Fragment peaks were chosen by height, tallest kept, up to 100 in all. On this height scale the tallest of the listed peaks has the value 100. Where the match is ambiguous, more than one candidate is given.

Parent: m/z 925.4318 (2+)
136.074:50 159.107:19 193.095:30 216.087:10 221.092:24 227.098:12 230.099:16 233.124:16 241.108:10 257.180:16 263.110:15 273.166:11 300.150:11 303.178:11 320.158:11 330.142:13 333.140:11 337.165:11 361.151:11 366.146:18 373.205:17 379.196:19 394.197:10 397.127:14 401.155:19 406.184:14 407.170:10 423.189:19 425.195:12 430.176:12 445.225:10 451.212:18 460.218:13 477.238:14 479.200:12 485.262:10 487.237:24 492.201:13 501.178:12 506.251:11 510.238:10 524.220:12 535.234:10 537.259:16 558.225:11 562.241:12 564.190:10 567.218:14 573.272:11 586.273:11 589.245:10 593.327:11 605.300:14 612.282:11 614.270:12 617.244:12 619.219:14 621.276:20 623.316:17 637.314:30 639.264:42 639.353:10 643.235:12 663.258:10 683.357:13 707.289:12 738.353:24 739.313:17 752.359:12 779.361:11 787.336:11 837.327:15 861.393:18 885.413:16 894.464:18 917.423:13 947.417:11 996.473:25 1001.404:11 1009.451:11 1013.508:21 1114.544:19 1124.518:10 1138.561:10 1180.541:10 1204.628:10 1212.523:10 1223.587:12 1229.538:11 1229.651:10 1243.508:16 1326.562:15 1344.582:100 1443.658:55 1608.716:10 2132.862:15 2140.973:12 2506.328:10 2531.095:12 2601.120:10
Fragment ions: 1344.582: y11, 1443.658: y12, 136.074: imm Y, 639.264: y5, 996.473: y8-NH3, 738.353: y6, 1013.508: y8, 621.276: b6, 159.107: a2, 1114.544: y9, 885.413: y7, 1326.562: y11-H2O, 1229.538: y10, 947.417: b9-H2O, 320.158: internal-VGY, 506.251: b5, 1212.523: y10-NH3
Top candidate: SVGYVDDTQFVRFDSD, 0.95
Modifications: none
Molecular formula: C81H116N20O30
Precursor mass error: +17.5 ppm
Intensity explained: 29%
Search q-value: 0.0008
Observed mass: 1848.849 Da
Order not fixed by the main ion series: S1-Y4, R12-D16

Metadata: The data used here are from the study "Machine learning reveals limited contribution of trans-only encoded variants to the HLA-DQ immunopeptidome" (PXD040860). Species of origin: Homo sapiens. Sample conditions: run type: fraction series; strain: IHW09061; material: HLA-homozygous B lymphoblastoid cells; medium: RPMI with 15% fetal bovine serum and sodium pyruvate; extract: HLA-DQ-bound peptides (SPVL3 antibody affinity eluate); fraction: RP-HPLC fraction 22. Proteolytic digestion was not part of the sample preparation. Instrument | TripleTOF 5600.